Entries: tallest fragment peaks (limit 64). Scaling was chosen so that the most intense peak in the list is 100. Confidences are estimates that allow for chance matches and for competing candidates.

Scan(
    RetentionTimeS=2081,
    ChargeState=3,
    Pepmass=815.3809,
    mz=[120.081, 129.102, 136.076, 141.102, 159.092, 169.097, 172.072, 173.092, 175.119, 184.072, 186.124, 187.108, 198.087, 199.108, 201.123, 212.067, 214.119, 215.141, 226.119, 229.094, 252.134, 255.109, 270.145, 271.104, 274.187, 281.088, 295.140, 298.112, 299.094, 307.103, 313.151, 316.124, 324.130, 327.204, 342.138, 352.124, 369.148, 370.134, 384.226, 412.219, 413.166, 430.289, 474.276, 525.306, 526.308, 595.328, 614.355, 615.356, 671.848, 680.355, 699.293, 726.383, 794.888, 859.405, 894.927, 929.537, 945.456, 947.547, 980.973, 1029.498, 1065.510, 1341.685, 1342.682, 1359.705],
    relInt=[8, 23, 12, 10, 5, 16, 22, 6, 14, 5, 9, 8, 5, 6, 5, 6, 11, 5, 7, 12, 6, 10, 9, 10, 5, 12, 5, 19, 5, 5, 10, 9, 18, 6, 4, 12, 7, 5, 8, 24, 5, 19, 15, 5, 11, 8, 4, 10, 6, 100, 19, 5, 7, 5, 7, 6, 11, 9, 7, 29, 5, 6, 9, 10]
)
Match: NGGSAPATAENDPAEDAAFLDRVR, strong
Modifications: none
Intensity explained: 60%
Order taken from the database: N1-G2, N11-D12, P13-D16, A17-D21
Fragment assignments:
  120.081 imm(F)
  141.102 internal AP-CO
  169.097 internal AP
  172.072 b2
  173.092 internal AT
  175.119 y1
  212.067 b3-NH3
  229.094 b3
  252.134 internal PAT-H2O
  270.145 internal PAT
  274.187 y2
  298.112 b4-H2O
  299.094 b4-NH3
  313.151 internal GSAP
  316.124 b4
  369.148 b5-H2O
  370.134 b5-NH3
  413.166 internal DPAE
  430.289 y3
  474.276 y8^2
  671.848 y12-NH3^2
  680.355 y12^2
  794.888 y14^2
  859.405 y15^2
  894.927 y16^2
  929.537 y8-H2O
  945.456 y17^2
  947.547 y8
  980.973 y18^2
  1029.498 y19^2
  1341.685 y12-H2O
  1342.682 y12-NH3
  1359.705 y12

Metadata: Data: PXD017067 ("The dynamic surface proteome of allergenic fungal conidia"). Sample conditions: organism: Alternaria alternata; material: resting conidia. Cleavage enzyme: trypsin. The instrument used was Q Exactive.